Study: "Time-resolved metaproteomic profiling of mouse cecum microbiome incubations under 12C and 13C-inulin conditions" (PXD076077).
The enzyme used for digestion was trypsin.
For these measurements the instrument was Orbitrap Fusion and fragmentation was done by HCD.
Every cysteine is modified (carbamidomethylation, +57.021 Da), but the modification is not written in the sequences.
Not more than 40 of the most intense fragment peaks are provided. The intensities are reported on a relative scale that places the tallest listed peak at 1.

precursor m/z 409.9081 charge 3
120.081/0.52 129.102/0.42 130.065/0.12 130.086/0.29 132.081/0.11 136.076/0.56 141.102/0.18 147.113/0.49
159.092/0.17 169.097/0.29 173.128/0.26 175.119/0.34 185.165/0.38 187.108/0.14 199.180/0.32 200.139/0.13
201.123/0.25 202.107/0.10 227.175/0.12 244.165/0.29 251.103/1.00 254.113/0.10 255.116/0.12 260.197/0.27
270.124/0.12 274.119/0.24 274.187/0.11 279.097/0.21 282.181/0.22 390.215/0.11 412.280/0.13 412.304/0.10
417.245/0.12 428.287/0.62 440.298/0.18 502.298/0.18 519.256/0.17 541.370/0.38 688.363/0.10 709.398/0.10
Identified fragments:
147.11 y1
260.20 y2
129.10 y1-H2O
130.09 y1-NH3
185.17 a2
120.08 imm. F
Leading candidate: VLIVSHGDFIK
Conf.: low
Not ruled out: none found